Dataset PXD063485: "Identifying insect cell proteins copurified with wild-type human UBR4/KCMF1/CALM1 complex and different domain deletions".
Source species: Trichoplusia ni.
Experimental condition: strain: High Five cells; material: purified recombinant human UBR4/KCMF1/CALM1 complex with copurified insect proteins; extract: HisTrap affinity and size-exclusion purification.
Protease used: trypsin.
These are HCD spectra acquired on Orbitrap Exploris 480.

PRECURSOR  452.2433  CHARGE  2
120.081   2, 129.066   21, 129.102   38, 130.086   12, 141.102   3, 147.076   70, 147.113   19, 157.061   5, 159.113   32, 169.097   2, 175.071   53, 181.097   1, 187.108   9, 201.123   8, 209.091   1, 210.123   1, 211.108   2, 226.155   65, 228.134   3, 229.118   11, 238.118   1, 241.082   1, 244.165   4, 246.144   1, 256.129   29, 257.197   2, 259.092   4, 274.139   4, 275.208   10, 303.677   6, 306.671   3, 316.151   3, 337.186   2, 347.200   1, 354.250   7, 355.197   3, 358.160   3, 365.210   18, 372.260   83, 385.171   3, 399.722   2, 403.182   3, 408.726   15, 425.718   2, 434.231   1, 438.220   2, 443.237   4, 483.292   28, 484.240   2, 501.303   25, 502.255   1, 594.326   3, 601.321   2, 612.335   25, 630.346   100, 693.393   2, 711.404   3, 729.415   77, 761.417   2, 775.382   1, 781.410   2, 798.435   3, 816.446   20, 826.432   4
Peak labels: y(1) +K (147.113), y(2) +K (275.208), y(3) +P (372.260), y(4) +E (501.303), y(5) +E (630.346), y(6) +V (729.415), y(6)(2+) (365.210), y(7) +S (816.446), y(7)(2+) (408.726), b(2) +SS (175.071), b(3) +V (274.139), b(4) +E (403.182), y(1)-H2O (129.102), y(1)-NH3 (130.086), y(2)-H2O (257.197), y(3)-H2O (354.250), y(4)-H2O (483.292), y(5)-H2O (612.335), y(5)-H2O(2+) (306.671), y(6)-H2O (711.404), y(7)-H2O (798.435), y(7)-H2O(2+) (399.722), b(2)-H2O (157.061), b(3)-H2O (256.129), b(4)-H2O (385.171), a(2) (147.076), a(3) (246.144), precursor-H2O(2+) (443.237), internal SV-CO (159.113), internal SV-H2O (169.097), internal SV (187.108), internal VE-CO (201.123), internal VE-H2O (211.108), internal PK (226.155), internal VE (229.118), internal EE-H2O (241.082), internal EE (259.092), internal SVE (316.151), internal EPK-H2O (337.186), internal EPK (355.197), internal VEE (358.160), internal EEPK (484.240)
Hits:
1. SSVEEPKK (99%)
Precursor mass error: +1.3 ppm | Explained intensity: 92% | Bond coverage: 7 of 7 | Neutral mass: 902.472 Da | Specificity: one end was not made by the enzyme | Order not shown by the fragments: none